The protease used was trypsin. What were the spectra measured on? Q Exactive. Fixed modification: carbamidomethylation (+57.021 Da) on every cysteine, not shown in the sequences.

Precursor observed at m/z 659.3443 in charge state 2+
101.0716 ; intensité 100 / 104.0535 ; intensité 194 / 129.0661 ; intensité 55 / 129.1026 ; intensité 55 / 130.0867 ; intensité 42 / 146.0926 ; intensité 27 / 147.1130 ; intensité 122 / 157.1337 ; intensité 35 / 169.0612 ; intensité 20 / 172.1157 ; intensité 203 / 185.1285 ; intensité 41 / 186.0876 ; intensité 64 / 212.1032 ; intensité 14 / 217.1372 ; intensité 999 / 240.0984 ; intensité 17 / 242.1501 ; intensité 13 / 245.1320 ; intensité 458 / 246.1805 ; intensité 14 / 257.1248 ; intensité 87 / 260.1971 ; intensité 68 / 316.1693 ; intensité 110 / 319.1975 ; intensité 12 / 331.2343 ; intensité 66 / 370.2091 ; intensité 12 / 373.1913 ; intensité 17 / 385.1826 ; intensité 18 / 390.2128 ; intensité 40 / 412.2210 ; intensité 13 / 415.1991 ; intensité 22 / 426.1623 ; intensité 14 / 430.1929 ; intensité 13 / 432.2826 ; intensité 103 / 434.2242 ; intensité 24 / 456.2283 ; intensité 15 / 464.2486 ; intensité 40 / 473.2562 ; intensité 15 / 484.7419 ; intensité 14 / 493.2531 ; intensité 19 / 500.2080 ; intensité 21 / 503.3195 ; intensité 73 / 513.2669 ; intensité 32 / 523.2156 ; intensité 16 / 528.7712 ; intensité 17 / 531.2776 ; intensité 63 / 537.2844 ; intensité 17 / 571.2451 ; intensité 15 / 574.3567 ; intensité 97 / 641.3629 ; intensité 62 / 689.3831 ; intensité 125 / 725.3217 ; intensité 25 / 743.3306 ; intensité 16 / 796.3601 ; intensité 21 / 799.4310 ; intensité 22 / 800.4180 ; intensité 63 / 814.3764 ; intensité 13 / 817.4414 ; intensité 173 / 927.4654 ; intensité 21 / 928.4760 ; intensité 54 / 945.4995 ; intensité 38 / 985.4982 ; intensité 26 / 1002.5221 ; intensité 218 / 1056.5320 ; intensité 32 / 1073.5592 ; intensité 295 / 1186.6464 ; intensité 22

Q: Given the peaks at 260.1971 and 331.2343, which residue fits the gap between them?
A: Gap 71.0372: alanine (A), residue mass 71.0371.

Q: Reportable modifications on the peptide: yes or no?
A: No, nothing to report.

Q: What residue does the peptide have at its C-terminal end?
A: K, lysine.

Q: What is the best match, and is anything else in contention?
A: MLAGQQDAATALK, 99%

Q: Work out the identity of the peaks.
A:
imm Q	101.0716
imm M	104.0535
internal AG	129.0661
y(1)-H2O	129.1026
y(1)-NH3	130.0867
y(1)	147.1130
internal LA-CO	157.1337
internal LA	185.1285
internal GQ	186.0876
a(2)	217.1372
internal LAG	242.1501
b(2)	245.1320
internal QQ	257.1248
y(2)	260.1971
b(3)	316.1693
y(3)	331.2343
internal LAGQ	370.2091
b(4)	373.1913
internal AGQQ	385.1826
y(4)	432.2826
y(9)-H2O++	464.2486
y(9)++	473.2562
y(10)-NH3++	493.2531
y(5)	503.3195
y(11)-NH3++	528.7712
y(11)++	537.2844
y(6)	574.3567
y(7)	689.3831
y(8)-H2O	799.4310
y(8)-NH3	800.4180
y(8)	817.4414
y(9)-NH3	928.4760
y(9)	945.4995
y(10)-NH3	985.4982
y(10)	1002.5221
y(11)-NH3	1056.5320
y(11)	1073.5592
y(12)	1186.6464